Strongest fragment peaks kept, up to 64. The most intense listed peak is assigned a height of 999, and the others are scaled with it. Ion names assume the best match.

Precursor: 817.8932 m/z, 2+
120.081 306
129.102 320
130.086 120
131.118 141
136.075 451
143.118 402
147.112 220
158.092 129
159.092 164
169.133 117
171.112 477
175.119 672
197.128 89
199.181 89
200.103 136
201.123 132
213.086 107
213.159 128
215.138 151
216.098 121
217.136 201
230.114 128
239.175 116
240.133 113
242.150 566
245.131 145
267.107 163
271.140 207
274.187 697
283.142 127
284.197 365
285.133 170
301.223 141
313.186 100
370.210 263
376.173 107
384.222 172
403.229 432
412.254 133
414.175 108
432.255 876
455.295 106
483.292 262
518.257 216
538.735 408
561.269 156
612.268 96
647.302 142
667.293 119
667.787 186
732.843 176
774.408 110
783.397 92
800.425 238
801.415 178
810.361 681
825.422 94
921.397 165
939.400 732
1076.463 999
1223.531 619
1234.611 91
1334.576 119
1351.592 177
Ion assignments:
ion	m/z
y1	175.119
y2	274.187
y3	403.229
y4	518.257
y5	647.302
y6	810.361
y7	939.400
y8	1076.463
y8 2+	538.735
y9	1223.531
y9 2+	612.268
y10	1351.592
y11 2+	732.843
b2	171.112
b3	284.197
b4	412.254
b7	825.422
y1-NH3	158.092
y7-H2O	921.397
y10-H2O 2+	667.293
y10-NH3 2+	667.787
a2	143.118
internal-LQ	242.150
internal-HE	267.107
internal-FH	285.133
internal-FHE	414.175
Imm-F	120.081
Imm-Y	136.075
Likeliest peptide: GLLQFHEYEDEVR
Estimated probability: 0.99
Formula: C73H107N19O24; Intensity explained: 62%; Residues the ladder does not order: G1-L2

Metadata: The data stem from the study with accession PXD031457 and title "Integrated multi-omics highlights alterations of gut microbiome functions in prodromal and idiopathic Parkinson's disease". Sample details: organism: human gut metagenome; material: feces. The digest was prepared with trypsin. Data acquired on Q Exactive HF.